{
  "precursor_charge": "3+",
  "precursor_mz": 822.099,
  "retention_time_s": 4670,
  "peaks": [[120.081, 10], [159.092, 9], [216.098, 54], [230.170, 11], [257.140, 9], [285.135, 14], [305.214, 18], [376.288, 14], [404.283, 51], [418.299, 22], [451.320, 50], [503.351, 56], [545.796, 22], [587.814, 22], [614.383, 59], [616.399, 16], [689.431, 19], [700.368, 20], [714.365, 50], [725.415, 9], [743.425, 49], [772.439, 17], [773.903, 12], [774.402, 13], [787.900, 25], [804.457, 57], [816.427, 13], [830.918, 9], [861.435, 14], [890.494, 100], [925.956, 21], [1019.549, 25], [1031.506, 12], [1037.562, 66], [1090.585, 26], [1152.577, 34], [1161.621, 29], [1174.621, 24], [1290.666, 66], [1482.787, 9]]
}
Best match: [TMTpro]-VVWDSQAAEHFFEYK[TMTpro], 0.99
Calculated monoisotopic mass: 2463.2720 Da; Matched intensity: 84%; Protein: Chitinase domain-containing protein 1 (Chid1, Q922Q9); Position in protein: 332-346; Residues the ladder does not order: S5-Q6
Peak identities: 120.081 is immonium F | 159.092 is immonium W | 216.098 is internal-SQ | 257.140 is internal-HF-CO | 285.135 is internal-HF | 305.214 is tag ion | 376.288 is a1 | 404.283 is b1 | 451.320 is y1 | 503.351 is b2 | 587.814 is y6²⁺ | 614.383 is y2 | 689.431 is b3 | 714.365 is b10²⁺ | 725.415 is y3-H2O | 743.425 is y3 | 787.900 is b11²⁺ | 804.457 is b4 | 816.427 is prec-NH3³⁺ | 830.918 is y11²⁺ | 861.435 is b12²⁺ | 890.494 is y4 | 925.956 is b13²⁺ | 1019.549 is b6 | 1037.562 is y5 | 1090.585 is b7 | 1161.621 is b8 | 1174.621 is y6 | 1290.666 is b9

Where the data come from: The sample derives from Mus musculus. Recorded for this sample: extract: streptavidin-enriched biotinylated proteins; fraction: fraction 9. Digestion enzyme: trypsin. Method used for fragmentation: HCD.